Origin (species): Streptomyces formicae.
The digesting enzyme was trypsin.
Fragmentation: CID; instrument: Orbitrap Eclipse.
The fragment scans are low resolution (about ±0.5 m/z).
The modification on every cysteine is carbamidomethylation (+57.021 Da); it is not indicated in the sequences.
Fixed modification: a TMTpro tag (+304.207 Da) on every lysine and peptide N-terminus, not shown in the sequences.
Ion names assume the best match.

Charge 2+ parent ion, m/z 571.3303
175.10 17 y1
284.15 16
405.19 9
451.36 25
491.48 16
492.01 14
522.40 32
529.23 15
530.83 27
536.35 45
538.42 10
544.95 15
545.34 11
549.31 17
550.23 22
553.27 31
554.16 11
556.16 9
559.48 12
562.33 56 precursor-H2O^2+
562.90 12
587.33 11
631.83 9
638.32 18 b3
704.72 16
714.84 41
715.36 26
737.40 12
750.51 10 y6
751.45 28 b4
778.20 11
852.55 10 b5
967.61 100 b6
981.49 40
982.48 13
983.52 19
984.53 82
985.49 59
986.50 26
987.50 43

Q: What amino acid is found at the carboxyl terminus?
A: Arginine [R].

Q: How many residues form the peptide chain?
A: 7 residues.

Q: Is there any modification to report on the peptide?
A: Negative.

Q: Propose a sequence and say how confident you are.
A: SVFLTDR
Certainty: 99%
Alternatives: none in contention

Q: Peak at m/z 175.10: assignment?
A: m/z 175.10 is y1: the last residue (R), charge 1+.

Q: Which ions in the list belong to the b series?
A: b3, b4, b5 and b6.